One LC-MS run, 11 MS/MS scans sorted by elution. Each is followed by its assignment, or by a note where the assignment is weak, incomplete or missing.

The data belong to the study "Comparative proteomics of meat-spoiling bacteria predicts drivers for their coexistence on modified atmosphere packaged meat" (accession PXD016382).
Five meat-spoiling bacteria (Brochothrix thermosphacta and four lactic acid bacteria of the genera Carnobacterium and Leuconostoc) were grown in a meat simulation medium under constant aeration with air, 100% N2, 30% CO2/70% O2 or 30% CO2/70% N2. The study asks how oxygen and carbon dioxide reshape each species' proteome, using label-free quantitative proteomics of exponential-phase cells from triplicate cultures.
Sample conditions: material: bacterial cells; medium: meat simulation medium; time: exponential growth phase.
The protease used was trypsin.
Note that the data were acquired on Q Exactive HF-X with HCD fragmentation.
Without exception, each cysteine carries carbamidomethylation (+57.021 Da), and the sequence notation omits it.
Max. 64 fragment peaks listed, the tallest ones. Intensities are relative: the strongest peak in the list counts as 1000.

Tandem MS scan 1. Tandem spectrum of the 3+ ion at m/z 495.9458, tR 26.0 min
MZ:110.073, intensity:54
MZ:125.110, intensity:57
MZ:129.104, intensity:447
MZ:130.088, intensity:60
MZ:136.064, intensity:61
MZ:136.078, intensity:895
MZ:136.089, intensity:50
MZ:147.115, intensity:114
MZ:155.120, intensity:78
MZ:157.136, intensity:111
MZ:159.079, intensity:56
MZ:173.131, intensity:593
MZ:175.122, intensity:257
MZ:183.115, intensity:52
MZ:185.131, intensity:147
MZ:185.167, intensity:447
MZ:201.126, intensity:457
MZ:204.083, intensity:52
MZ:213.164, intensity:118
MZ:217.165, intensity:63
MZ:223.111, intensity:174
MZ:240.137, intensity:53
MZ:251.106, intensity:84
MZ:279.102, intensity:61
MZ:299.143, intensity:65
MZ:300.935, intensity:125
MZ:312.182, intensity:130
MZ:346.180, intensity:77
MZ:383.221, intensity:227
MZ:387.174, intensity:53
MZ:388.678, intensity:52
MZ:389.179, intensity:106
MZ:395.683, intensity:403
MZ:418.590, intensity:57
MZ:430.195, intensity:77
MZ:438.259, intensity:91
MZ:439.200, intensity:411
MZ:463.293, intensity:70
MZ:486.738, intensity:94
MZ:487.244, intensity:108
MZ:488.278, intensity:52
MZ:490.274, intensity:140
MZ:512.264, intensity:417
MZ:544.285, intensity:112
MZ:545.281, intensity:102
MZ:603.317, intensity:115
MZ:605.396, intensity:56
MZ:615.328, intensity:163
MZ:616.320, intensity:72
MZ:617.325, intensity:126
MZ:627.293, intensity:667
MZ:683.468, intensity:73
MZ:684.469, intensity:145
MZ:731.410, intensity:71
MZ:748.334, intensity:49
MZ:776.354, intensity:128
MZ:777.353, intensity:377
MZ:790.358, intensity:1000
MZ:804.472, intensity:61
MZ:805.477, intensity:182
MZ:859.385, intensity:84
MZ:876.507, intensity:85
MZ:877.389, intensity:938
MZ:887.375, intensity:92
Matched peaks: 175.122 y1; 488.278 y4; 603.317 y5; 731.410 y6; 615.328 y11^2; 136.089 y2-17^2; 240.137 b2-17; 490.274 precursor-17^3
Likeliest peptide: KQAQEAVKDEAIR
Probability: 90%
Apparently also in the isolation window: LSYDEAHR (2+), giving 201.126 b2; 312.182 y2; 383.221 y3; 512.264 y4; 627.293 y5; 790.358 y6; 877.389 y7

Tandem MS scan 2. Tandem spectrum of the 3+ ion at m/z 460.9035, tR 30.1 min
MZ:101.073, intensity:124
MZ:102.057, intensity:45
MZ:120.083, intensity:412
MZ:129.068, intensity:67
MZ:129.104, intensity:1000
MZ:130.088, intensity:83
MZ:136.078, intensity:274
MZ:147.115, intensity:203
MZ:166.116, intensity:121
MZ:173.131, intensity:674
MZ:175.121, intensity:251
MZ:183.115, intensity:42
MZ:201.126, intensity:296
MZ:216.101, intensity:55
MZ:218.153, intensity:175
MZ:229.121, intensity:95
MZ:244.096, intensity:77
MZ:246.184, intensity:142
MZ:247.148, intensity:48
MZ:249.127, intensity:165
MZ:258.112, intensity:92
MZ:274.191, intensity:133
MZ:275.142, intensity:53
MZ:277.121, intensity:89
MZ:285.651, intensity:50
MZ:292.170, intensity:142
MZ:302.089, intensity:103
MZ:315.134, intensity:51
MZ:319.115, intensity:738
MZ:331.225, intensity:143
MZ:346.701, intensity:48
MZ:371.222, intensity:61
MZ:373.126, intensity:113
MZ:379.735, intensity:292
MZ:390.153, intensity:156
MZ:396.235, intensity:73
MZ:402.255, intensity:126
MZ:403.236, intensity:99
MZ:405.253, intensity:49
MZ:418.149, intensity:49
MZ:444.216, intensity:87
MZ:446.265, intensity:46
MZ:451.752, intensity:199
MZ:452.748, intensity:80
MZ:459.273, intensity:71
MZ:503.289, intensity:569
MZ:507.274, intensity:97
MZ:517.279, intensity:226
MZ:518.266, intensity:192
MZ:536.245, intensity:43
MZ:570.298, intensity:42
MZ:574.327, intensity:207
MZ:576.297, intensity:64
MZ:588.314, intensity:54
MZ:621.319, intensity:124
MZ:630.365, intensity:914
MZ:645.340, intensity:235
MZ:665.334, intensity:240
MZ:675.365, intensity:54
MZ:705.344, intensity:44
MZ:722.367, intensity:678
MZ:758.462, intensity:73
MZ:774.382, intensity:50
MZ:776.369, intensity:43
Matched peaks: 175.121 y1; 274.191 y2; 403.236 y3; 518.266 y4; 665.334 y5; 776.369 y6-17; 570.298 b5-18; 285.651 b5-18^2; 101.073 Imm-Q; 102.057 Imm-E; 120.083 Imm-F
Likeliest peptide: KTEQTQFDEVR
Probability: 90%
Apparently also in the isolation window: FEGEGGAVR (2+), giving 277.121 b2; 459.273 y5; 588.314 y6; 645.340 y7; 774.382 y8

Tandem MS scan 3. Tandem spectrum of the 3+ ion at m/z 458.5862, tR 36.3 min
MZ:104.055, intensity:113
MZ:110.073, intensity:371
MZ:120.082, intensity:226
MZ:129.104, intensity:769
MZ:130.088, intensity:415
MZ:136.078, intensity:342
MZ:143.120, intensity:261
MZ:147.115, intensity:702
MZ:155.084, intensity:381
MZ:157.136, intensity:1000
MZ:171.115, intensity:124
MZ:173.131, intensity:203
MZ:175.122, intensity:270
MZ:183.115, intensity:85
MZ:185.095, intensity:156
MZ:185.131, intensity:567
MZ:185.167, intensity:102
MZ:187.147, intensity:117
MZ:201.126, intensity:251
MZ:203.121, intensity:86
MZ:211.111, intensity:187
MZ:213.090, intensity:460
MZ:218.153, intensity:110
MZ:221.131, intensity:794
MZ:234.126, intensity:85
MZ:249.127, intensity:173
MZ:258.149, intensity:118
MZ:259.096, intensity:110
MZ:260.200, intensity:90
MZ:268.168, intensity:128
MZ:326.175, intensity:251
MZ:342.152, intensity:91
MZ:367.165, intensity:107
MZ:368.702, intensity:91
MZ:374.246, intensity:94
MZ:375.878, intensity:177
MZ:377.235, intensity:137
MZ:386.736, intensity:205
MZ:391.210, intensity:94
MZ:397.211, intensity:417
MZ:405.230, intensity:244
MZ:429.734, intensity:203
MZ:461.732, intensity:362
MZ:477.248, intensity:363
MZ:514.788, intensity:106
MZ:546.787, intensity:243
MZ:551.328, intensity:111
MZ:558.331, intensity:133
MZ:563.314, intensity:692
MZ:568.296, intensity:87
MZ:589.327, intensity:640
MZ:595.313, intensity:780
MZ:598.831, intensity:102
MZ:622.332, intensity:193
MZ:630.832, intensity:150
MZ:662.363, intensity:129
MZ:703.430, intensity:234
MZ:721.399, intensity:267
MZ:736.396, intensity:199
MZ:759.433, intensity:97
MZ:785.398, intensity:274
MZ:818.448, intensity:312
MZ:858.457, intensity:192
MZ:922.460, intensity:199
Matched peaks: 147.115 y1; 260.200 y2; 374.246 y4; 622.332 y6; 785.398 y7; 922.460 y8; 461.732 y8^2; 546.787 y10^2; 595.313 y11^2; 397.211 y11^3; 630.832 y12^2; 185.131 b2; 129.104 y1-18; 130.088 y1-17; 558.331 y6-64; 721.399 y7-64; 858.457 y8-64; 429.734 y8-64^2; 514.788 y10-64^2; 563.314 y11-64^2; 598.831 y12-64^2; 157.136 a2; 268.168 PGI internal; 405.230 PGIH internal; 568.296 PGIHY internal; 104.055 Imm-M; 110.073 Imm-H; 136.078 Imm-Y
Likeliest peptide: IAPGIHYTM(ox)GGIK
Probability: 99%

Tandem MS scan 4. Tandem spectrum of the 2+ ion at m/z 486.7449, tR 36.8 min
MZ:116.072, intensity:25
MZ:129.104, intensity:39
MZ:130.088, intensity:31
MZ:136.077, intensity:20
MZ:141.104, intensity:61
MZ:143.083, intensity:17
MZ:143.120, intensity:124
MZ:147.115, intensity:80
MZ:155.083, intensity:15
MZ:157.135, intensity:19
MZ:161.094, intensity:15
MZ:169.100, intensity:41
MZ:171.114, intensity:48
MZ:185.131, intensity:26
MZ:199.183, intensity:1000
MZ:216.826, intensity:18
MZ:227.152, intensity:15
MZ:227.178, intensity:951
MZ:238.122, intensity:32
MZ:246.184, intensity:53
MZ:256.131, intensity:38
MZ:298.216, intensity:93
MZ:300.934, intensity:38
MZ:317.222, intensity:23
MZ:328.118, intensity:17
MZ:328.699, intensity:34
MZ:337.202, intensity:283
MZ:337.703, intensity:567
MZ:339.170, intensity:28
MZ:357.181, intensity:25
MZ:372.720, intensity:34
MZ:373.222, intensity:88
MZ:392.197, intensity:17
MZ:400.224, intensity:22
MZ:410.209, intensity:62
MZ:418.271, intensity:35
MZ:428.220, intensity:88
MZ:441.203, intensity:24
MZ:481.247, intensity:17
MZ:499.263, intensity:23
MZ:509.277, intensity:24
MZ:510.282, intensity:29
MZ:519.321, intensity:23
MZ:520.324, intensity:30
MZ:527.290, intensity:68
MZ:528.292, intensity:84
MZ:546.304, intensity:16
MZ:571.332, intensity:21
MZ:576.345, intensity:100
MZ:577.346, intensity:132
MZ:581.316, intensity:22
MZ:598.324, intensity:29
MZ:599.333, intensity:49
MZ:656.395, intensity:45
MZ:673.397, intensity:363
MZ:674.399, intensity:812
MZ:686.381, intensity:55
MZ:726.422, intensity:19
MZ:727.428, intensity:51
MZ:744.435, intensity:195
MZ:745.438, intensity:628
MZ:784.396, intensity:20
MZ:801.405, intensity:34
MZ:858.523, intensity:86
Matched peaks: 147.115 y1; 784.396 y6; 130.088 y1-17; 161.094 a2; 136.077 Imm-Y
Likeliest peptide: STYETIMK
Probability: 80%
Other contenders: something else 20%

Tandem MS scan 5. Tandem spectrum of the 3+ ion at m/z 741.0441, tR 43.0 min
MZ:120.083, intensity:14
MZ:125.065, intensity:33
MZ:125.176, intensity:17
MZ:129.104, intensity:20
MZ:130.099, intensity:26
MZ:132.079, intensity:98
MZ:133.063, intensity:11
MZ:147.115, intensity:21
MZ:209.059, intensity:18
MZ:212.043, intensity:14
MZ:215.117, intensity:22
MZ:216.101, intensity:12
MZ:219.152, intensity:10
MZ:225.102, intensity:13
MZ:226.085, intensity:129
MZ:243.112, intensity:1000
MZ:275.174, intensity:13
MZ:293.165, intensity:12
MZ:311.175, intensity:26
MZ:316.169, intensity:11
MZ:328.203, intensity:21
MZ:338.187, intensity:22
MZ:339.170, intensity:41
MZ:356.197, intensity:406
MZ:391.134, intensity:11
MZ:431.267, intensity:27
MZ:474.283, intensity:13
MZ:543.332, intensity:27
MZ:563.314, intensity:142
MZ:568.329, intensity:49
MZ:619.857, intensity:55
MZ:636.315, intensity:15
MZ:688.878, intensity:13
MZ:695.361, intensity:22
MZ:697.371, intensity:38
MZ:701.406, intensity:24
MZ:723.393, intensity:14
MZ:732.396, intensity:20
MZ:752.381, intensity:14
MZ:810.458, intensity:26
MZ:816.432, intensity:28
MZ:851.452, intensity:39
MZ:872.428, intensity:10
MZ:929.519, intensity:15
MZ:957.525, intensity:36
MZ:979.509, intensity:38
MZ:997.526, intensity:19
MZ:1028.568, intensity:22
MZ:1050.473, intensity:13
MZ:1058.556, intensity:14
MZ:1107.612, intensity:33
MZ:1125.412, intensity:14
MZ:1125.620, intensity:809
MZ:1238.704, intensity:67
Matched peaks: 147.115 y1; 543.332 y5; 701.406 y7; 816.432 y8; 929.519 y9; 1058.556 y10; 391.134 b3; 1050.473 b9; 129.104 y1-18; 226.085 b2-18; 216.101 a2
Likeliest peptide: DQM(ox)AIDKTMIELDGTPNKGK
Probability: 85%
Other contenders: something else 15%
Apparently also in the isolation window: NQIPAFIEHGVQK (2+), giving 243.112 b2; 275.174 y2; 356.197 b3; 431.267 y4; 568.329 y5; 697.371 y6; 810.458 y7; 957.525 y8; 1028.568 y9; 1125.620 y10; 1238.704 y11

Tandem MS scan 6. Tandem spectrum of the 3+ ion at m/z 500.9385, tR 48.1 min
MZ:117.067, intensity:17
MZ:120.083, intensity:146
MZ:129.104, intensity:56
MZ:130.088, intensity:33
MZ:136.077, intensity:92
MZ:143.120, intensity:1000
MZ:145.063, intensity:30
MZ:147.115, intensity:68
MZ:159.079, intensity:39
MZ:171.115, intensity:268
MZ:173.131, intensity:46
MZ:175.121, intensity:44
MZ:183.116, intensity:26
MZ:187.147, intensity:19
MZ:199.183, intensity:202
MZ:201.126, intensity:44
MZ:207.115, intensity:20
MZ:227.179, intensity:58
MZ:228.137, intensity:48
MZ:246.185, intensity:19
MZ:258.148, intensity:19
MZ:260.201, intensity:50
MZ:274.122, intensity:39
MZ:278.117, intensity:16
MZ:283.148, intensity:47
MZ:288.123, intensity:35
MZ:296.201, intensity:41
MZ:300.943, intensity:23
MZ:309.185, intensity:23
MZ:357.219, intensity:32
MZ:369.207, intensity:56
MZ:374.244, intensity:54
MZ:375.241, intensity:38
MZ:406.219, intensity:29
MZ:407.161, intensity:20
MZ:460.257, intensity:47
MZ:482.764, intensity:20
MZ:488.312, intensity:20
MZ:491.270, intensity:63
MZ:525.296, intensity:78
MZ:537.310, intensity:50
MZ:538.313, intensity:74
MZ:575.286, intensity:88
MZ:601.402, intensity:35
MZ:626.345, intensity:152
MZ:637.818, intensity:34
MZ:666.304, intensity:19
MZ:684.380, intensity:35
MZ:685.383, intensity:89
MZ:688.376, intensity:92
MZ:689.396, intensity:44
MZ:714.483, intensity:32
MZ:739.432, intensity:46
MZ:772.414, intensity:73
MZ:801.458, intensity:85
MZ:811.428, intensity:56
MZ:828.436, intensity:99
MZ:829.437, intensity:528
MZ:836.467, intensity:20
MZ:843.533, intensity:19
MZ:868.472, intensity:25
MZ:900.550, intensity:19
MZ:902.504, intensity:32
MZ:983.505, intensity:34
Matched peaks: 175.121 y1; 369.207 y3; 525.296 y5; 626.345 y6; 739.432 y7; 868.472 y8; 983.505 y9; 637.818 y12^2; 227.179 b2; 199.183 a2; 120.083 Imm-F
Likeliest peptide: IIGSFDEITGVGHR
Probability: 99%
Apparently also in the isolation window: TGELLIEVK (2+), giving 147.115 y1; 159.079 b2; 246.185 y2; 288.123 b3; 488.312 y4; 601.402 y5; 714.483 y6; 843.533 y7; 900.550 y8

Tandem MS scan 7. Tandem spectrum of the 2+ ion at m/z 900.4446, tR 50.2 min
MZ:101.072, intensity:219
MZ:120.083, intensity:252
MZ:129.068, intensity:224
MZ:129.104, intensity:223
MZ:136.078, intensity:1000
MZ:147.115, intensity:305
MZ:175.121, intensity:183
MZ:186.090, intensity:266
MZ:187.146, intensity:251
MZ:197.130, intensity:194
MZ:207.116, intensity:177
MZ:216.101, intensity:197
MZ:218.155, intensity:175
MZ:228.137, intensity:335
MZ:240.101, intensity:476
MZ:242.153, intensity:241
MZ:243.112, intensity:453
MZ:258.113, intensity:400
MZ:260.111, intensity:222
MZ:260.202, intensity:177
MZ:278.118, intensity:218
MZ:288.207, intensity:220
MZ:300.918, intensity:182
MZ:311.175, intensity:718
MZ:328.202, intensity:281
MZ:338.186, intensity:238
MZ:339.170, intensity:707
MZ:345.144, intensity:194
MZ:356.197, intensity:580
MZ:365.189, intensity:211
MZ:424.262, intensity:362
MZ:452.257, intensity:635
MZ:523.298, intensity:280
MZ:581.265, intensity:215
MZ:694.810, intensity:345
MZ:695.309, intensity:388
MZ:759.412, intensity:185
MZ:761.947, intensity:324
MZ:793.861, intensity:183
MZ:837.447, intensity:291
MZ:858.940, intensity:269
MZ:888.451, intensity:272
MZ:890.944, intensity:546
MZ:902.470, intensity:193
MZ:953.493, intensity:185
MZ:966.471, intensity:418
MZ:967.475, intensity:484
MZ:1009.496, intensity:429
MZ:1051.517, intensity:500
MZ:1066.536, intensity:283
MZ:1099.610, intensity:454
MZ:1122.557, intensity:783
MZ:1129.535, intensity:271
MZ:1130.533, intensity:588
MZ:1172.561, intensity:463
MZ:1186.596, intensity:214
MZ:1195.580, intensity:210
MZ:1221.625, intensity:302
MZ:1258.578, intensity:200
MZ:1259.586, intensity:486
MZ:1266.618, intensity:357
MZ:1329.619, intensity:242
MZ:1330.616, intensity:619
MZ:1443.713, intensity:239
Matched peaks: 175.121 y1; 759.412 y6; 888.451 y7; 1051.517 y8; 1122.557 y9; 1221.625 y10; 207.116 a2; 101.072 Imm-Q; 136.078 Imm-Y
Likeliest peptide: AYSEQVAYEIDQEVR
Probability: 90%
Apparently also in the isolation window: QGGLLAEYGTNLTDM(ox)AK (2+), giving 147.115 y1; 186.090 b2; 218.155 y2; 243.112 b3; 356.197 b4; 365.189 y3; 581.265 y5; 966.471 y9; 1129.535 y10; 1258.578 y11; 1329.619 y12

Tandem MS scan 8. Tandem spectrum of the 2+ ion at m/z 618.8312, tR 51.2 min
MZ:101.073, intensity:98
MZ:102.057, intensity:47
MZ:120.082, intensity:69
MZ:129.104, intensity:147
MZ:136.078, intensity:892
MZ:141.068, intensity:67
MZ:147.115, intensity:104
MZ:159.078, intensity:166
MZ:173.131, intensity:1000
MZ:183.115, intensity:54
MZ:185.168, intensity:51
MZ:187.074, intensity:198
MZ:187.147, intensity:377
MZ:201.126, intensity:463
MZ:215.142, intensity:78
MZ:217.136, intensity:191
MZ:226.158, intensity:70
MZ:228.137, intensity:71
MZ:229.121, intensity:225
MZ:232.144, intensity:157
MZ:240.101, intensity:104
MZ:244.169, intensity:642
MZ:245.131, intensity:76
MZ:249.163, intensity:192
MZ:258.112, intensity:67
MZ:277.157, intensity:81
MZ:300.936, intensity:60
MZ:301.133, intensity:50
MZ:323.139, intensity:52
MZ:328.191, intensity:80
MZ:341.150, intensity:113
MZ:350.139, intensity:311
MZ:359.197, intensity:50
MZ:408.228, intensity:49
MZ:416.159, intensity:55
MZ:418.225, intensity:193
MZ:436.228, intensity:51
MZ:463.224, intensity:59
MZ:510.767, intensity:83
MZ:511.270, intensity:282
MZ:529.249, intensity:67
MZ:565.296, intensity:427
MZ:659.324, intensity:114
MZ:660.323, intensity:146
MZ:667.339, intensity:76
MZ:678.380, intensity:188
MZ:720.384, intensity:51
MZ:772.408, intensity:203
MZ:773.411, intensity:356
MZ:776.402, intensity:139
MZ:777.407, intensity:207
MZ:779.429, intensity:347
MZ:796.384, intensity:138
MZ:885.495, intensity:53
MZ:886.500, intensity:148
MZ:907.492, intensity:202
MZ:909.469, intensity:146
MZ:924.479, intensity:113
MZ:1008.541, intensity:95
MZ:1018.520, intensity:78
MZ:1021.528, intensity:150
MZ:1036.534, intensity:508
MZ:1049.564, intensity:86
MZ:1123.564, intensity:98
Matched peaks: 232.144 y2; 418.225 y3; 565.296 y4; 678.380 y5; 779.429 y6; 907.492 y7; 1036.534 y8; 201.126 b2; 1018.520 y8-18; 183.115 b2-18; 173.131 a2; 101.073 Imm-Q; 102.057 Imm-E; 120.082 Imm-F
Likeliest peptide: TVEQTIFWGR
Probability: 99%

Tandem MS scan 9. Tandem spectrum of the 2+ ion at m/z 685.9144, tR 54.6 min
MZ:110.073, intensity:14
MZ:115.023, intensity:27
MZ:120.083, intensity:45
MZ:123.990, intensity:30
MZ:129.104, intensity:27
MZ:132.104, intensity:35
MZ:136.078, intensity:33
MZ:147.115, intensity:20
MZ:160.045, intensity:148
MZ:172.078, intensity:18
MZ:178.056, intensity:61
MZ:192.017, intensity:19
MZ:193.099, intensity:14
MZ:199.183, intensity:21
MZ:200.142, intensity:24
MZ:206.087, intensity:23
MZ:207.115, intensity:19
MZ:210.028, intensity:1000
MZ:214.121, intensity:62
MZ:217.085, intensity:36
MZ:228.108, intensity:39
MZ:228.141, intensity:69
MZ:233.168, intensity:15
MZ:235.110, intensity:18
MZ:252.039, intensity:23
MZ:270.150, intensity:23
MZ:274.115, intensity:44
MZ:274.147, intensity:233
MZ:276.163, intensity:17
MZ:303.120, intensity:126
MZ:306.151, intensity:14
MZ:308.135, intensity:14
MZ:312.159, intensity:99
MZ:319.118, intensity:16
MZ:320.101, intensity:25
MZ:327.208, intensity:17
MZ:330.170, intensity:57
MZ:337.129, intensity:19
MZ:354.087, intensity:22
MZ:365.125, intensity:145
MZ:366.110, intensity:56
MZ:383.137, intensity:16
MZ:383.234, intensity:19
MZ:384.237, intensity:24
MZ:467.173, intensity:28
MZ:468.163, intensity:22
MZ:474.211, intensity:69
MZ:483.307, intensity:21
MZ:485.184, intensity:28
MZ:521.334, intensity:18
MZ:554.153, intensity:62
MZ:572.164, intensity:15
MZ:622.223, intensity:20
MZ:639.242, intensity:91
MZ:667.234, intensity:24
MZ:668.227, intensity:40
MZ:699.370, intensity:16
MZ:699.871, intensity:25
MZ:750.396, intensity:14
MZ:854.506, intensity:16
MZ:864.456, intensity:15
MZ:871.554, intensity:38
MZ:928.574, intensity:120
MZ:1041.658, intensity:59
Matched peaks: 147.115 y1; 871.554 y7; 928.574 y8; 1041.658 y9; 521.334 y9^2; 217.085 b2; 330.170 b3; 129.104 y1-18; 312.159 b3-18
Likeliest peptide: DTIIGPLWSLKK
Probability: 90%

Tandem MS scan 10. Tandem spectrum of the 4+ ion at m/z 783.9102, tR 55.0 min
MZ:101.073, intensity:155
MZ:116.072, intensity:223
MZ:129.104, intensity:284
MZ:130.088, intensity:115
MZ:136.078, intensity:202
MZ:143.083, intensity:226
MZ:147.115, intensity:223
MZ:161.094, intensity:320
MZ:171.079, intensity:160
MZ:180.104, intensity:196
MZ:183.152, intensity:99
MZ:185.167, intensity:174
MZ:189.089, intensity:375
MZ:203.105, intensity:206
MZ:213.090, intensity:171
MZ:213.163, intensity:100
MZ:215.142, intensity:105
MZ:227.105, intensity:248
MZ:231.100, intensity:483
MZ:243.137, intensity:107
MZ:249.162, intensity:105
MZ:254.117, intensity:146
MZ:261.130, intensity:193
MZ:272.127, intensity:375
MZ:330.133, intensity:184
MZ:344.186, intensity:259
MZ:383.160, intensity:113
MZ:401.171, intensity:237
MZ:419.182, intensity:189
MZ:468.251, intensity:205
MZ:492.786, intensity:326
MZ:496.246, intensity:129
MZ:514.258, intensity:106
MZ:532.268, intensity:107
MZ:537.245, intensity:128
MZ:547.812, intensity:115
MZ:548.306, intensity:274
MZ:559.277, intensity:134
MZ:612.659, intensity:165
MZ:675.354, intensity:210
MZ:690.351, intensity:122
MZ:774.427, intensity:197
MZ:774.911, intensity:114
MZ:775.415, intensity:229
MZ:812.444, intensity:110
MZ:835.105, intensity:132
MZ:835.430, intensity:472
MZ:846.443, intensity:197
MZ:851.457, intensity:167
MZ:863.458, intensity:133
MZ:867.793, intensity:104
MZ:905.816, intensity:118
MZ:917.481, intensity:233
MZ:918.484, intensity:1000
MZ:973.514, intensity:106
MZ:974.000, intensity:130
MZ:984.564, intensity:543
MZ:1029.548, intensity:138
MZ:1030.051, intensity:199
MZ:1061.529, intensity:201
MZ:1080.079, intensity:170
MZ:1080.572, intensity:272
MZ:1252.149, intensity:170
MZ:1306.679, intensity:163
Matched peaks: 147.115 y1; 675.354 y5; 774.427 y6; 984.564 y8; 492.786 y8^2; 851.457 y14^2; 1029.548 y18^2; 1080.079 y19^2; 867.793 y23^3; 189.089 b2; 419.182 b4; 532.268 b5; 129.104 y1-18; 130.088 y1-17; 547.812 y9-18^2; 548.306 y9-17^2; 171.079 b2-18; 272.127 b3-18; 401.171 b4-18; 514.258 b5-18; 161.094 a2; 330.133 VDD internal; 344.186 TEL internal; 101.073 Imm-Q; 136.078 Imm-Y; 1030.051 y18^2+i; 1080.572 y19^2+i
Likeliest peptide: STTELVDDLTGNGKPLYTDQPIVHDYLK
Probability: 90%

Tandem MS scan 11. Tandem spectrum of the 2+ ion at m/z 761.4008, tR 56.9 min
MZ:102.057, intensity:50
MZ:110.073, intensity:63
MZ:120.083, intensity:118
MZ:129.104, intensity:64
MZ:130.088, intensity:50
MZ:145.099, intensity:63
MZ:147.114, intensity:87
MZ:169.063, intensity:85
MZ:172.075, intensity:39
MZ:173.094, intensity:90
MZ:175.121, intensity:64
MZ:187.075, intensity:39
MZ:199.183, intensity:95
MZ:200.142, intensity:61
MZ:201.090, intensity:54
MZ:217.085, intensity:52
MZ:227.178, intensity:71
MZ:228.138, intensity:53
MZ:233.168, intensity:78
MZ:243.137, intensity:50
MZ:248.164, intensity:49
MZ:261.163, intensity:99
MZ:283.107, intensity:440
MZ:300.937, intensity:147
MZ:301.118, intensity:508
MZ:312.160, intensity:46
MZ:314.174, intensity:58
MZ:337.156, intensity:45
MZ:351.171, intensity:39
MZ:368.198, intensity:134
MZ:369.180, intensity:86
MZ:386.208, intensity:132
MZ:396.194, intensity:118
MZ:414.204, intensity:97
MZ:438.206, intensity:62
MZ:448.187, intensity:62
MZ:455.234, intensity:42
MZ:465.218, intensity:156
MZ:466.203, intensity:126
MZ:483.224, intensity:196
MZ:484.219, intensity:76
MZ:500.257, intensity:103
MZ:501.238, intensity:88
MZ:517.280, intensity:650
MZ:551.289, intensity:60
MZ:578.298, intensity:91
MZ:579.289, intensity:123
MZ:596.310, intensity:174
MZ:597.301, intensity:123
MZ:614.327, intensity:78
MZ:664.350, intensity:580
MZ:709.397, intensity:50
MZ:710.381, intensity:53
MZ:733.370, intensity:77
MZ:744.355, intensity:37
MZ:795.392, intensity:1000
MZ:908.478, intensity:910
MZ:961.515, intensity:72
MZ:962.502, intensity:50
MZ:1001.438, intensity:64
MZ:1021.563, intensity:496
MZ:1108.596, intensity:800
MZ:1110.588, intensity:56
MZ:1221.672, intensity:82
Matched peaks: 175.121 y1; 517.280 y5; 664.350 y6; 795.392 y7; 908.478 y8; 1021.563 y9; 1108.596 y10; 1221.672 y11; 187.075 b2; 301.118 b3; 414.204 b4; 501.238 b5; 614.327 b6; 500.257 y5-17; 169.063 b2-18; 283.107 b3-18; 396.194 b4-18; 483.224 b5-18; 596.310 b6-18; 597.301 b6-17; 709.397 b7-18; 710.381 b7-17; 102.057 a1; 386.208 a4; 172.075 GN internal; 199.183 LI-28 internal; 200.142 NL-28 internal; 227.178 LI internal; 228.138 NL internal; 120.083 Imm-F
Likeliest peptide: EGNLSLIMFPSGTR
Probability: 99%